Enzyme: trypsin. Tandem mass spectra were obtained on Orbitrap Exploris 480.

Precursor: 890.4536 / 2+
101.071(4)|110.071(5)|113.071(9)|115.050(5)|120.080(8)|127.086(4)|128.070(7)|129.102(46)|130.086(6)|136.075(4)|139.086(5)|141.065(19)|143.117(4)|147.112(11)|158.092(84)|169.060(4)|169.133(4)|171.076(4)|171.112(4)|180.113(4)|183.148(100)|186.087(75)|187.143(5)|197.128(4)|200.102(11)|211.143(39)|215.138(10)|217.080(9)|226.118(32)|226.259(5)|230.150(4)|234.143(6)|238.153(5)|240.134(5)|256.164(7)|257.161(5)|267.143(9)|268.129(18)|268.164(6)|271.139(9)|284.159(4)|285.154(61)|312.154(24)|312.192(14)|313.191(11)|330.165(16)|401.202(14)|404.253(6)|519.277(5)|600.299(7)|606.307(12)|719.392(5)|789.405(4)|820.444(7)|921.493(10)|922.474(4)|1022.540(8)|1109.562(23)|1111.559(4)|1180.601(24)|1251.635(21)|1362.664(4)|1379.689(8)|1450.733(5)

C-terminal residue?
It is lysine (K).

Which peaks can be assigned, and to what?
101.071: Q immonium, 129.102: y1-H2O, 130.086: y1-NH3, 147.112: y1, 217.080: b2, 234.143: y2, 271.139: int. AQA, 312.154: b3-H2O, 330.165: b3, 401.202: b4, 404.253: y4, 519.277: y5, 600.299: b6, 606.307: y6, 719.392: y7, 820.444: y8, 921.493: y9, 1022.540: y10, 1109.562: y11, 1180.601: y12, 1251.635: y13, 1362.664: y14-NH3, 1379.689: y14, 1450.733: y15

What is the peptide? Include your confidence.
DTIAQAASTTTISDAVSK (0.99)